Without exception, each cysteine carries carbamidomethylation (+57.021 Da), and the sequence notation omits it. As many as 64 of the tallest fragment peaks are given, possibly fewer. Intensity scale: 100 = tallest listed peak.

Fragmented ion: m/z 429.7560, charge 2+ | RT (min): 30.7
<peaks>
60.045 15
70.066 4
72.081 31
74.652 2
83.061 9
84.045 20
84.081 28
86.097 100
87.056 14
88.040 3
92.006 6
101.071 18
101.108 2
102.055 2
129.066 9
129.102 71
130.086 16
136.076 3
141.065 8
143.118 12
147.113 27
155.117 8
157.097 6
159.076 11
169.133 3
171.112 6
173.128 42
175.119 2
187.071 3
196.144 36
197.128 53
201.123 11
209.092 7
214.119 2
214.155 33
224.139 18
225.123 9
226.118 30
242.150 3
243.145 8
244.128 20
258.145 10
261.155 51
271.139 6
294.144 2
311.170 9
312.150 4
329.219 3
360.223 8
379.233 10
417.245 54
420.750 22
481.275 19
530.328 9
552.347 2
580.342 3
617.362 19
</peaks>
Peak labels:
ion	m/z
immonium S	60.045
immonium V	72.081
immonium Q-NH3	84.045
immonium K-NH3	84.081
immonium L/I	86.097
immonium N	87.056
a1	101.071
immonium K	101.108
y1-H2O	129.102
y1-NH3	130.086
int. IG-CO	143.118
y1	147.113
int. GV	157.097
int. IG	171.112
int. LS-CO	173.128
int. LS	201.123
int. VN	214.119
a2	214.155
b2-H2O	224.139
b2-NH3	225.123
b2	242.150
y2-H2O	243.145
y2-NH3	244.128
int. SIG	258.145
y2	261.155
int. GVN	271.139
b3-H2O	311.170
y3	360.223
y4	417.245
prec-H2O^2	420.750
b5-H2O	481.275
y5	530.328
b6-H2O	580.342
y6	617.362
Proposed peptides:
* QLSIGVNK, 0.99
Molecular formula: C37H67N11O12; Theoretical neutral mass: 857.4971 Da; Error: +0.4 ppm; Matched intensity: 77%; Bond coverage: 6 of 7; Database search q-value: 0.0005; Protein: Tr-type G domain-containing protein (PANT1444_LOCUS10410, A0A7S0ELL7); Organism: Phaeocystis antarctica; Neutral mass: 857.497 Da; Order not shown by the fragments: Q1-L2

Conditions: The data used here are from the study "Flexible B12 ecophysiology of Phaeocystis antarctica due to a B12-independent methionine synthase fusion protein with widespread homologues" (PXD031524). The sample originates from Phaeocystis antarctica. Digestion protease: trypsin. Measurements were performed with Q Exactive as the instrument.